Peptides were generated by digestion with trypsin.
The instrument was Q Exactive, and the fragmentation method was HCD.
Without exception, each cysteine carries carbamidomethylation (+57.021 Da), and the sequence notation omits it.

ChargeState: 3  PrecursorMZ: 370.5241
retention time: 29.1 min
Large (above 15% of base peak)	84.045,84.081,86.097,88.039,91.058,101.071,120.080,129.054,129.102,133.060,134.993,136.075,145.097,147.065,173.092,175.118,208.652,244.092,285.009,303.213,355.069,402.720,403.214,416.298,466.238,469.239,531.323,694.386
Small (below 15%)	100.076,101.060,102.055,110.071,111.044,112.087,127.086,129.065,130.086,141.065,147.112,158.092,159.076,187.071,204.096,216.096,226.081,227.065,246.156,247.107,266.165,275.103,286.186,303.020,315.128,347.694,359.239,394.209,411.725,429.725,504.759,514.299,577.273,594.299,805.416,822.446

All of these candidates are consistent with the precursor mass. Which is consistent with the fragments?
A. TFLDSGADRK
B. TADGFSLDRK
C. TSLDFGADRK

Option: B; peptide: TADGFSLDRK.

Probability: 95%
Interpreted peaks: 147.112 [y1], 303.213 [y2], 531.323 [y4], 266.165 [y4^2+], 822.446 [y7], 411.725 [y7^2+], 469.239 [y8^2+], 504.759 [y9^2+], 173.092 [b2], 129.102 [y1-H2O], 130.086 [y1-NH3], 286.186 [y2-NH3], 514.299 [y4-NH3], 805.416 [y7-NH3], 402.720 [y7-H2O^2+], 403.214 [y7-NH3^2+], 145.097 [a2], 244.092 [ADG internal], 84.081 [immonium K-NH3], 86.097 [immonium L/I], 88.039 [immonium D], 112.087 [immonium R-NH3], 120.080 [immonium F]